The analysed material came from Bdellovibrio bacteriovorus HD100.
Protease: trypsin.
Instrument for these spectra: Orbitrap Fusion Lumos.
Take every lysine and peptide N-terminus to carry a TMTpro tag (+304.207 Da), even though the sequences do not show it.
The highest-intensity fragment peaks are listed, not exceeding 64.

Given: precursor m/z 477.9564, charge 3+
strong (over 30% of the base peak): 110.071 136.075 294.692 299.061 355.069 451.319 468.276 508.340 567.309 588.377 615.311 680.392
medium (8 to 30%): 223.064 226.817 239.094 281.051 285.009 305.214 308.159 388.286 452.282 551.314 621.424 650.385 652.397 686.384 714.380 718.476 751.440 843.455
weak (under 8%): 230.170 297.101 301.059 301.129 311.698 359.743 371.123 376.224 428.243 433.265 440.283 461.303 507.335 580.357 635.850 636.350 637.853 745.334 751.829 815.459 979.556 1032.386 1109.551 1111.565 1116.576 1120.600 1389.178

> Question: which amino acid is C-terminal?
Lysine (K)

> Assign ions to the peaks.
y1 +K 451.319 | y2 +G 508.340 | y3 +I 621.424 | y4 +P 718.476 | y4++ 359.743 | b1 +Y 468.276 | b2 +M(+15.99) 615.311 | b3 +V 714.380 | b2-CH4SO 551.314 | b3-CH4SO 650.385 | a1 440.283 | a3 686.384 | immonium Y 136.075 | cleaved tag 305.214

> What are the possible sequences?
YM(+15.99)VPIGK (almost certain)